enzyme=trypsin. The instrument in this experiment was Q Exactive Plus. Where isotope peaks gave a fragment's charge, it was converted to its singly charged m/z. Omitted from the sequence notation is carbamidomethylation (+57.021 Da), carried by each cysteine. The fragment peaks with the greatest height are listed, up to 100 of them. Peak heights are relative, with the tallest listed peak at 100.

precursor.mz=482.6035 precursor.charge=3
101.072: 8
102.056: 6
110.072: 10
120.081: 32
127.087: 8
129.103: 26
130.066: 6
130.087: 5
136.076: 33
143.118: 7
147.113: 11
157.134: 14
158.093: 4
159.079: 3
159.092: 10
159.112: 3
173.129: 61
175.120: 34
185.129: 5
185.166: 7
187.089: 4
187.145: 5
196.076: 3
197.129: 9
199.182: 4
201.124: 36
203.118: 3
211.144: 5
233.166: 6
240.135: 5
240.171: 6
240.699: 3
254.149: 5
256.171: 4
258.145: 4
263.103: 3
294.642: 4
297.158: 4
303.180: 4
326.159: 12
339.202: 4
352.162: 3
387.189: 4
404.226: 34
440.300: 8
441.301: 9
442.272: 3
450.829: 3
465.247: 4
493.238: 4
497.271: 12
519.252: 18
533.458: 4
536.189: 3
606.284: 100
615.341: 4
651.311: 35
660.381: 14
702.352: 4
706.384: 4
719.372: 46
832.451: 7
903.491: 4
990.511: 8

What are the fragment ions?
101.07 Imm-Q, 157.13 int AL-CO, 158.09 y1-NH3, 173.13 a2, 175.12 y1, 185.13 int AL, 201.12 b2, 240.14 b3-H2O, 258.15 b3, 294.64 y5-H2O^2, 303.18 y2, 339.20 b4-H2O, 404.23 y3, 519.25 y4, 606.28 y5, 702.35 y6-NH3, 719.37 y6, 832.45 y7, 903.49 y8, 990.51 y9

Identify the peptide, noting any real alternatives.
#1 TVGVVSALLSDTQR (prob. 99%)

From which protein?
Methionine synthase (TUM16652_32540, A0ABD0BWX8), residues 863 to 876; it is shared, with other genes numbering 8.

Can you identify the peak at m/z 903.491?
The m/z 903.491 peak is y8, meaning the last 8 residues (ALLSDTQR), charge 1+.